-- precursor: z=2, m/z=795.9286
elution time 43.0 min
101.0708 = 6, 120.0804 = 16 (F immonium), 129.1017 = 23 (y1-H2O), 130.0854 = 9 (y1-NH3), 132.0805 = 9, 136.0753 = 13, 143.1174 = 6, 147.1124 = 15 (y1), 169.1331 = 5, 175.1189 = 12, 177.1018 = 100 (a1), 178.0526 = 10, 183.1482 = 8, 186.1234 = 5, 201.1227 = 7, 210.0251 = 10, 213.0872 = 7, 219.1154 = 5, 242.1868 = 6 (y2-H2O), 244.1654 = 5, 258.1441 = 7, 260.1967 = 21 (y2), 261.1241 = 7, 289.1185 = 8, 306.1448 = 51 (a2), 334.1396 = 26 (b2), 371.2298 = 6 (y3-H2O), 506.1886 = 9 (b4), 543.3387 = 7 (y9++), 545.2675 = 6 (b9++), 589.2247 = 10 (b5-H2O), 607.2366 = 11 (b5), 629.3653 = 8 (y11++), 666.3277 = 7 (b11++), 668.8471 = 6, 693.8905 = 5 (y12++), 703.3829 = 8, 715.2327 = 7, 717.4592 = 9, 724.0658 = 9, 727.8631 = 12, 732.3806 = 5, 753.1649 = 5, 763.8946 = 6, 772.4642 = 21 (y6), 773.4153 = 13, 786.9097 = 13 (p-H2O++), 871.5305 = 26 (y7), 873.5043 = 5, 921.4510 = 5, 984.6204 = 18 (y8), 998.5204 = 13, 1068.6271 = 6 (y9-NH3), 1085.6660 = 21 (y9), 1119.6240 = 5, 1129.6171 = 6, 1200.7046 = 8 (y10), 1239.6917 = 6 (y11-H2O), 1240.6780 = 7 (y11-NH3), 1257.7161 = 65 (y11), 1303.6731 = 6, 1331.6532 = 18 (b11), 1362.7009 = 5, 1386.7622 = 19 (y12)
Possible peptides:
* (cam)-FEGDTLVNRIELK | favoured, 75%
* FE(cam)GDTLVNRIELK | outside chance, 5%
Measured neutral mass: 1589.843 Da

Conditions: Species of origin: Mus musculus. Conditions of this sample: material: keratinocytes; genotype: Cre-inducible TurboID-MAP3K1 transgenic. enzyme=trypsin. The instrument was Orbitrap Eclipse, and the fragmentation method was HCD.